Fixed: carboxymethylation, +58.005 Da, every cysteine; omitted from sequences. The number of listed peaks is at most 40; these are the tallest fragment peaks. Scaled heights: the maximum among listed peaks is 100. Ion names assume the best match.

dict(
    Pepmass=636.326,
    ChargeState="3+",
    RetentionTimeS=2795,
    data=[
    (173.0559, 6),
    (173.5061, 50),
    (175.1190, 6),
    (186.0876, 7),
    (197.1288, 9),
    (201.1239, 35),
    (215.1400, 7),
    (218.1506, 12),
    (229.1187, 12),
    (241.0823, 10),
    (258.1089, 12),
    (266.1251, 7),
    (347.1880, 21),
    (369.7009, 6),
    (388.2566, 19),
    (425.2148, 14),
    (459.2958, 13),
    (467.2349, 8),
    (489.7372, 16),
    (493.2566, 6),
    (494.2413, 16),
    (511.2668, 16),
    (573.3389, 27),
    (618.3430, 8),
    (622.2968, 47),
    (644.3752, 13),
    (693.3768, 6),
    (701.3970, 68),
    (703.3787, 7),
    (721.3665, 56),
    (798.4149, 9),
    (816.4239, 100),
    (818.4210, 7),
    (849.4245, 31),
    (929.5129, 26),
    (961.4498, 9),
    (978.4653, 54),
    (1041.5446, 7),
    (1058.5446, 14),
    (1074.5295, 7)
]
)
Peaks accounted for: 173.0559 is internal DG, 186.0876 is internal AN, 201.1239 is a2, 218.1506 is y2, 229.1187 is b2, 258.1089 is internal QE, 266.1251 is internal QH, 388.2566 is y4, 425.2148 is b7²⁺, 459.2958 is y5, 489.7372 is b8²⁺, 493.2566 is internal QHQV, 494.2413 is b4, 573.3389 is y6, 622.2968 is b5, 644.3752 is y7, 701.3970 is y8, 721.3665 is b6, 798.4149 is y9-H2O, 816.4239 is y9, 849.4245 is b7, 929.5129 is y10, 961.4498 is b8-NH3, 978.4653 is b8, 1058.5446 is y11, 1074.5295 is b9-NH3
Peptide call: DLQHQVQELDGANAGLAK
Estimated confidence: almost certain
Next best: none in contention
Mods: none | Elemental formula: C80H131N25O29 | Share of listed intensity explained: 79% | Source protein: Paramyosin (MEDL_24660, A0A8S3RM96) | Residues: 212-229 | Species: Mytilus edulis | Observed mass: 1905.956 Da | Peptide ends: one end was not made by the enzyme | Order not shown by the fragments: D1-L2, Q3-H4, G15-L16, A17-K18

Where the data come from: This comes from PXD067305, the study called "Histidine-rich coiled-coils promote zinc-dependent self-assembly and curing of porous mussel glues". The sample was taken from Mytilus edulis. Gel bands reduced with DTT, alkylated with iodoacetic acid, trypsin digested; nano-LC on Acclaim PepMap C18, 3 h 2-35% acetonitrile gradient; Orbitrap Fusion, MS1 120,000 resolution, HCD MS2 at top speed. The peptides come from proteins digested with trypsin. Instrument | Orbitrap Fusion.